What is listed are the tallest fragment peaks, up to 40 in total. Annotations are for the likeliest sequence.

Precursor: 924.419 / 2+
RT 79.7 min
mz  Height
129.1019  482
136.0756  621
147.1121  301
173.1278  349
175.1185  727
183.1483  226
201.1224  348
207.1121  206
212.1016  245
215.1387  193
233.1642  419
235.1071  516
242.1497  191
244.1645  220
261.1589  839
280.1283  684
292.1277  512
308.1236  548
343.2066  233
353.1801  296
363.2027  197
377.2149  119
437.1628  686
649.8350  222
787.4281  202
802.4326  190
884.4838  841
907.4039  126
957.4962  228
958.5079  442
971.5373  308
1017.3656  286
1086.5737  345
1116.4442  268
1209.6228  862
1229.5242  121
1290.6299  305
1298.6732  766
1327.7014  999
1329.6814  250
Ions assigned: y1+ (147.1121), y8+ (1017.3656), y9+ (1116.4442), y10+ (1229.5242), b2+ (201.1224), y1-H2O+ (129.1019), a2+ (173.1278), immonium Y (136.0756)
Leading candidate: SLGFDVIVYNDC[Carbamidomethyl]SC[Carbamidomethyl]AK (fairly confident)
Elemental formula: C79H122N20O27S2 | Organism: Homo sapiens

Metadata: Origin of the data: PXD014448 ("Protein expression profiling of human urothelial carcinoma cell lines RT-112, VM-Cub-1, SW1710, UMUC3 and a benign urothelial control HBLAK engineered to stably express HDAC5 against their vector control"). Sample source (organism): Homo sapiens. Sample conditions: strain: SW1710; material: cultured cells; genotype: empty vector control; health: urothelial carcinoma; medium: DMEM GlutaMAX with 10% fetal calf serum. The peptides result from digestion with trypsin. Instrument: Q Exactive; fragmentation: HCD.